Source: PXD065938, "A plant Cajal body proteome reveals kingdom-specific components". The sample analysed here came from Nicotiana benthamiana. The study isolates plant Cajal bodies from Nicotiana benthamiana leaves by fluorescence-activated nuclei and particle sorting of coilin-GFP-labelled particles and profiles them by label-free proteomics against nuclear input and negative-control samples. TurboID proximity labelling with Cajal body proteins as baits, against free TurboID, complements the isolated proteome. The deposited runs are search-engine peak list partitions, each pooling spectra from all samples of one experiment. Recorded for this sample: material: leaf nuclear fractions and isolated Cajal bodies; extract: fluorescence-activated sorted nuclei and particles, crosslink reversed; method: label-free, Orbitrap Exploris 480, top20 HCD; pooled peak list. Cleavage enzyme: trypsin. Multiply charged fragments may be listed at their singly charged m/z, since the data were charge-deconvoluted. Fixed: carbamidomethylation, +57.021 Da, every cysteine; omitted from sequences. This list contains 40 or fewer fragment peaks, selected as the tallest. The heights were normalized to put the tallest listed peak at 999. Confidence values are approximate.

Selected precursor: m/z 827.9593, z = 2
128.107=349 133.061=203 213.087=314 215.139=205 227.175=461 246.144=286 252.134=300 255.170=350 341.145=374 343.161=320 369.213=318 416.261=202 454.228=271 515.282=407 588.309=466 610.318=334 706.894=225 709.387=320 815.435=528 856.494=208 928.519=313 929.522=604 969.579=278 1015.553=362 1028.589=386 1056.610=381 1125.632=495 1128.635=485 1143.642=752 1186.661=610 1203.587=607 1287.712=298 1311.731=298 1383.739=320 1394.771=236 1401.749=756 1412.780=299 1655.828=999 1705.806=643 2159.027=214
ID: [+42.0106]-IVNTGTVLQVGDGIAR 40%; alternatively other 60%
Precursor neutral mass: 1653.904 Da
Interpreted peaks:
128.107=349(a1) 133.061=203(none) 213.087=314(none) 215.139=205(none) 227.175=461(a2) 246.144=286(none) 252.134=300(none) 255.170=350(b2) 341.145=374(none) 343.161=320(int GDGI) 369.213=318(b3) 416.261=202(y4) 454.228=271(none) 515.282=407(none) 588.309=466(y6) 610.318=334(b6-H2O) 706.894=225(none) 709.387=320(b7-H2O) 815.435=528(y8) 856.494=208(none) 928.519=313(y9) 929.522=604(none) 969.579=278(none) 1015.553=362(none) 1028.589=386(none) 1056.610=381(none) 1125.632=495(none) 1128.635=485(y11) 1143.642=752(none) 1186.661=610(none) 1203.587=607(none) 1287.712=298(none) 1311.731=298(none) 1383.739=320(none) 1394.771=236(none) 1401.749=756(none) 1412.780=299(none) 1655.828=999(none) 1705.806=643(none) 2159.027=214(none)